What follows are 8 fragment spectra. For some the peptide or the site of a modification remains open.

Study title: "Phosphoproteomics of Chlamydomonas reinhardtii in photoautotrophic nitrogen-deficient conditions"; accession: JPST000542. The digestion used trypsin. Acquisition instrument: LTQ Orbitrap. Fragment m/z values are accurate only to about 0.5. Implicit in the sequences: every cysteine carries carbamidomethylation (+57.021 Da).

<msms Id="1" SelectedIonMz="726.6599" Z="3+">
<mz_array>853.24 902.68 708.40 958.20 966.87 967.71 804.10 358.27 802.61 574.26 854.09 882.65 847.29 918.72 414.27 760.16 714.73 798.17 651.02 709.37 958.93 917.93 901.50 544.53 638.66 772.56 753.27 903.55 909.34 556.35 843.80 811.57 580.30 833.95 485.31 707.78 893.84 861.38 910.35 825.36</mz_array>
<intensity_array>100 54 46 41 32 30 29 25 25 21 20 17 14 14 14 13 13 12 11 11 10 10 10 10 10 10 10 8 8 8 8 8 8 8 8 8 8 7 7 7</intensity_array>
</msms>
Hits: none found

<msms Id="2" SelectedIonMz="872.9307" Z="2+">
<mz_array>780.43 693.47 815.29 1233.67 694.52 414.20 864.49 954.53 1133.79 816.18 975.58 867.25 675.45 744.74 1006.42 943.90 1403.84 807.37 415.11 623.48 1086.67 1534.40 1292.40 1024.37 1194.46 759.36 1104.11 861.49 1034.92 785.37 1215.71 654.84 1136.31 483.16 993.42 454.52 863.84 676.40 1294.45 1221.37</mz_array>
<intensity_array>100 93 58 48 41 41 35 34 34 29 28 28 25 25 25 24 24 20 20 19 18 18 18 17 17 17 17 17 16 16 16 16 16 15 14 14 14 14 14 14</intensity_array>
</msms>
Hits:
- LPLEGLEDSPLS(ph)PAAR [0.90]
Fragment assignments: 414.20 (y4), 483.16 (y5-H3PO4), 623.48 (b6), 693.47 (y7-H3PO4), 694.52 (y7-H3PO4 iso1), 780.43 (y8-H3PO4), 807.37 (y15-H2O^2), 863.84 (p-H2O^2), 867.25 (b8), 954.53 (b9), 993.42 (y9), 1024.37 (y10-H3PO4), 1194.46 (y12-H3PO4), 1233.67 (b12-H3PO4), 1292.40 (y12)

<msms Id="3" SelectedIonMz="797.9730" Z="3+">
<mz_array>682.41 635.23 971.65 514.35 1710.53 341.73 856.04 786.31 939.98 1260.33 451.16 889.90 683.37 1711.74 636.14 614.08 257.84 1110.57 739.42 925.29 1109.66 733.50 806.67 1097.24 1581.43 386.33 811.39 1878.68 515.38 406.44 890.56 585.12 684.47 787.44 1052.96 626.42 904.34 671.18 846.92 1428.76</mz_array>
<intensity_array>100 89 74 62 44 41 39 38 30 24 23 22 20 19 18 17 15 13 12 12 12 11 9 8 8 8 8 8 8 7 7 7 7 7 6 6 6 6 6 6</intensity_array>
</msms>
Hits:
- GM(ox)FVYGDPGDS(ph)DDEEPAPGAGGR [0.90]
Fragment assignments: 257.84 (y6^2), 341.73 (y8^2), 406.44 (y9^2), 451.16 (b4), 514.35 (y6), 515.38 (y6 iso1), 585.12 (y7), 614.08 (b5), 671.18 (b6), 682.41 (y8), 683.37 (y8 iso1), 786.31 (b7), 787.44 (b7 iso1), 806.67 (b15-H3PO4^2), 811.39 (y9), 846.92 (b15-H2O^2), 856.04 (b15^2), 889.90 (y18^2), 904.34 (b16^2), 939.98 (b17^2), 971.65 (y19^2), 1109.66 (b22^2), 1581.43 (b14), 1710.53 (b15), 1878.68 (b17)

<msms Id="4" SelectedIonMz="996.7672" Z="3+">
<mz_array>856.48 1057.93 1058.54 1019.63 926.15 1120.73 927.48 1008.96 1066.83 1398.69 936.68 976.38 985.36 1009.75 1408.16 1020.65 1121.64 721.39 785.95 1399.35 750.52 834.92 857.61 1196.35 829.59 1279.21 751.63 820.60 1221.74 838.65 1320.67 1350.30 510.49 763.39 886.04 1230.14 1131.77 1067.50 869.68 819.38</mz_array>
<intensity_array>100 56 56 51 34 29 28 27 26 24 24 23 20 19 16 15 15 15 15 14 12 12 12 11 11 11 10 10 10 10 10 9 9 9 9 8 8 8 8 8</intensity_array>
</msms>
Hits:
- (ac)-S(ph)DHEVETFESADAGASLTYPQQAGTVR [0.80]
- (ac)-SDHEVET(ph)FESADAGASLTYPQQAGTVR [0.05]
Fragment assignments for the first candidate: 510.49 (y9^2), 721.39 (b6-H3PO4), 750.52 (b14-H3PO4^2), 785.95 (b15-H3PO4^2), 819.38 (b6), 829.59 (b16-H3PO4^2), 834.92 (b15^2), 856.48 (y8), 857.61 (y8 iso1), 869.68 (b16-H2O^2), 886.04 (b17-H3PO4^2), 926.15 (b17-H2O^2), 927.48 (y26^3), 936.68 (b18-H3PO4^2), 985.36 (b18^2), 1019.63 (y9), 1020.65 (y9 iso1), 1057.93 (b19-H2O^2), 1066.83 (b20-H3PO4^2 or b19^2), 1067.50 (b8), 1120.73 (y10), 1121.64 (y10 iso1), 1196.35 (b9), 1230.14 (b23-H3PO4^2), 1279.21 (b23^2), 1320.67 (y12), 1398.69 (b26-H2O^2)

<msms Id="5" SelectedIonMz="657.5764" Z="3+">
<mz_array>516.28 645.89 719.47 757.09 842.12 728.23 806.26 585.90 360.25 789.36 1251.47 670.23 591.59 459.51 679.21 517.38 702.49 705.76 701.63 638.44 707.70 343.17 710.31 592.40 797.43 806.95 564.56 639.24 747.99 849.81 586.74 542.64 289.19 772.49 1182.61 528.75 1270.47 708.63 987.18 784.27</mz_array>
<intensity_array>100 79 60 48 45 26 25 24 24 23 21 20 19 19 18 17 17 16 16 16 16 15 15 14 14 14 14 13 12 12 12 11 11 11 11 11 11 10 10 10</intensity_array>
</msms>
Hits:
- HETS(ph)SMS(ph)DFSWGVANR [0.25]
- HETSS(ph)MS(ph)DFSWGVANR [0.25]
- HET(ph)SSMS(ph)DFSWGVANR [0.20]
- HETS(ph)S(ph)MSDFSWGVANR [0.15]
Fragment assignments for the first candidate: 289.19 (y2), 343.17 (y3-NH3), 360.25 (y3), 459.51 (y4), 516.28 (y5), 517.38 (y5 iso1), 542.64 (b9-H3PO4^2), 591.59 (b9^2), 679.21 (b11-H3PO4^2), 702.49 (y6), 707.70 (b12-H3PO4^2), 728.23 (b11^2), 747.99 (b12-H2O^2), 757.09 (b12^2), 772.49 (y7-NH3), 789.36 (y7), 797.43 (b13-H2O^2), 806.26 (b13^2), 842.12 (b14^2), 849.81 (b15-H3PO4^2), 1251.47 (b10-H2O or y11-H3PO4)

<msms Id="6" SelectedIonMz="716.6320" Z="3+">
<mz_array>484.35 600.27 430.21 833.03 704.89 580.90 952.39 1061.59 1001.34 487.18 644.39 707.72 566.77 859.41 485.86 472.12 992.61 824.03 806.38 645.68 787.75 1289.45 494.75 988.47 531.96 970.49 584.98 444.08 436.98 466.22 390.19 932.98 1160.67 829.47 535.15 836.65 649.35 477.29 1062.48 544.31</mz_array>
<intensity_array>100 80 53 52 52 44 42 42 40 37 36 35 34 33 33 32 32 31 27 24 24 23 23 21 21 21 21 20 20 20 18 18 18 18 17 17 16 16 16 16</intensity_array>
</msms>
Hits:
- SPVAEPFAM(ox)DVESQS(ph)SDGAK [0.40]
- SPVAEPFAM(ox)DVES(ph)QSSDGAK [0.35]
- SPVAEPFAM(ox)DVESQSS(ph)DGAK [0.10]
Fragment assignments for the first candidate: 390.19 (y4), 430.21 (y8^2), 477.29 (y5), 484.35 (b5), 494.75 (y9^2), 544.31 (y10^2), 580.90 (b11^2), 644.39 (y6), 645.68 (b12^2), 787.75 (b15-H3PO4^2), 833.03 (y15^2), 836.65 (b15^2), 859.41 (y8), 932.98 (y17^2), 970.49 (y9-H2O), 988.47 (y9), 992.61 (b19-H2O^2), 1001.34 (b19^2), 1061.59 (b10), 1062.48 (b10 iso1), 1160.67 (b11)

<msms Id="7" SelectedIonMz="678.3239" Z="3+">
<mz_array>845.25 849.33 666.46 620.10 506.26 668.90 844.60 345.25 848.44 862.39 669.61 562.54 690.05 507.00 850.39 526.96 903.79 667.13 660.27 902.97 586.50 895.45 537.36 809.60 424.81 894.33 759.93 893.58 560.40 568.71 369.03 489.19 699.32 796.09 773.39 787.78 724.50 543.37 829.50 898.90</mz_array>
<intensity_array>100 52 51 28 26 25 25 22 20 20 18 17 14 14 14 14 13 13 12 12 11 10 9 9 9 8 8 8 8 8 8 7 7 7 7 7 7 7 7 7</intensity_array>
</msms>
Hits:
- (pyro)-QKS(ph)TEPQPSASATAAVATPK [0.45]
- (pyro)-QKST(ph)EPQPSASATAAVATPK [0.35]
- (pyro)-QKSTEPQPSAS(ph)ATAAVATPK [0.05]
- (pyro)-QKSTEPQPS(ph)ASATAAVATPK [0.05]
Fragment assignments for the first candidate: 345.25 (y3), 586.50 (y6 or y13^2), 699.32 (y15^2), 724.50 (b14^2), 759.93 (b15^2), 796.09 (b17-H3PO4^2), 809.60 (b16^2), 829.50 (y9), 845.25 (b17^2), 848.44 (y18-H3PO4^2), 862.39 (b7)

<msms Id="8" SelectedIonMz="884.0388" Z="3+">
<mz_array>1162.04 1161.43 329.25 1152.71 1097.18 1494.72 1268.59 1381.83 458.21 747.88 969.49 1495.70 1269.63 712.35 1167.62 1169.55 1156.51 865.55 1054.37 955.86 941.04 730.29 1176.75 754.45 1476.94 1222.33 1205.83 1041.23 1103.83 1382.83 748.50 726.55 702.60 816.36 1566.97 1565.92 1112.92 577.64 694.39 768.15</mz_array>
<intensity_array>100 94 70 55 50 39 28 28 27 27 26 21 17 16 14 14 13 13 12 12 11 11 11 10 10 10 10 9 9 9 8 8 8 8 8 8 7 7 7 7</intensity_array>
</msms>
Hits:
- LGEPGSGPDDDEVLLAT(ph)SDDEEPGR [0.45]
- LGEPGSGPDDDEVLLATS(ph)DDEEPGR [0.40]
Fragment assignments for the first candidate: 329.25 (y3), 458.21 (y4), 747.88 (b15^2), 969.49 (y17-H2O^2), 1097.18 (b21^2), 1112.92 (b22-H3PO4^2), 1152.71 (b22-H2O^2), 1156.51 (y10), 1161.43 (b22^2 or b23-H3PO4^2), 1169.55 (b12), 1268.59 (b13), 1381.83 (b14), 1382.83 (b14 iso1), 1494.72 (b15), 1495.70 (b15 iso1), 1565.92 (b16), 1566.97 (b16 iso1)